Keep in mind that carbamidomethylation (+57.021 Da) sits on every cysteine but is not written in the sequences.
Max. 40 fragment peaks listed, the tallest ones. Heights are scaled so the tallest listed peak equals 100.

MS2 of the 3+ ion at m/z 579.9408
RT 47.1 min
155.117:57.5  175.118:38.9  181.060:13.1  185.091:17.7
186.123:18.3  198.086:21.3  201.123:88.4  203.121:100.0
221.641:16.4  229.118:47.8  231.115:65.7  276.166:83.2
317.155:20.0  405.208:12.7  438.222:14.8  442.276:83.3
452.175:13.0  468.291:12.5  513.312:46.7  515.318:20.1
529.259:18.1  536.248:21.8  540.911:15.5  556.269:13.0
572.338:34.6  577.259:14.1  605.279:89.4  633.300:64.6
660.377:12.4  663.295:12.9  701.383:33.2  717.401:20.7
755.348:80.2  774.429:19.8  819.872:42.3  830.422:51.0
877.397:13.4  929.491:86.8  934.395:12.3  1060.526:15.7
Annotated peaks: -
Sequence: unassigned
Precursor neutral mass: 1736.801 Da

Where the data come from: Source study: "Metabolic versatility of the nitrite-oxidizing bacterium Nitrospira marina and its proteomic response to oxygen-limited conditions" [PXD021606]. The material is from Nitrospira marina Nb-295. Sample details: strain: Nb-295; material: cells. The peptides result from digestion with trypsin. The data come from Q Exactive.